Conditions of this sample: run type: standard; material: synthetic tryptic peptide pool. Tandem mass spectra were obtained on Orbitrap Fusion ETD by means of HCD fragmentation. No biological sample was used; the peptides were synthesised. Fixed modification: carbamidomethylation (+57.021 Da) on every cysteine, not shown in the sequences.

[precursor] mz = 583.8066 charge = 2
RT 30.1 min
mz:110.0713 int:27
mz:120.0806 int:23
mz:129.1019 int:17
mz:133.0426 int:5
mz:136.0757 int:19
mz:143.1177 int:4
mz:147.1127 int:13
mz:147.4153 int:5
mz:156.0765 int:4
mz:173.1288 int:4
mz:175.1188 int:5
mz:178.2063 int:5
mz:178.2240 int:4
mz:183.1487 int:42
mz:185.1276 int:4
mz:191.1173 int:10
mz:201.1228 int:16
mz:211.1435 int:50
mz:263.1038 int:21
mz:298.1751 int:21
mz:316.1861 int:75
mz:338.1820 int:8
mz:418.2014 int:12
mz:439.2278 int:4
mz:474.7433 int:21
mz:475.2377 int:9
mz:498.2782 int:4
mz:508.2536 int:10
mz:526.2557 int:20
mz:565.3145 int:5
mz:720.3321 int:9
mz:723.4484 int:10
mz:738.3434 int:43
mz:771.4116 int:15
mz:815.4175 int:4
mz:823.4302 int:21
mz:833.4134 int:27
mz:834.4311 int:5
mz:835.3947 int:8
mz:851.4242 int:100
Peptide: ISHTSPDIPLS (0.99)
Chemical formula: C51H83N13O18 | Monoisotopic mass: 1165.5979 Da | Share of listed intensity explained: 72% | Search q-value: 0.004
Identified fragments: [(316.1861, "y3 +PLS"), (201.1228, "b2 +IS"), (338.1820, "b3 +H"), (439.2278, "b4 +T"), (526.2557, "b5 +S"), (738.3434, "b7 +PD"), (851.4242, "b8 +I"), (474.7433, "b9²⁺ +P"), (298.1751, "y3-H2O"), (508.2536, "b5-H2O"), (720.3321, "b7-H2O"), (833.4134, "b8-H2O"), (173.1288, "a2"), (823.4302, "a8"), (183.1487, "internal IP-CO"), (211.1435, "internal IP"), (110.0713, "H immonium"), (475.2377, "b9²⁺ M+1"), (834.4311, "b8-H2O M+1")]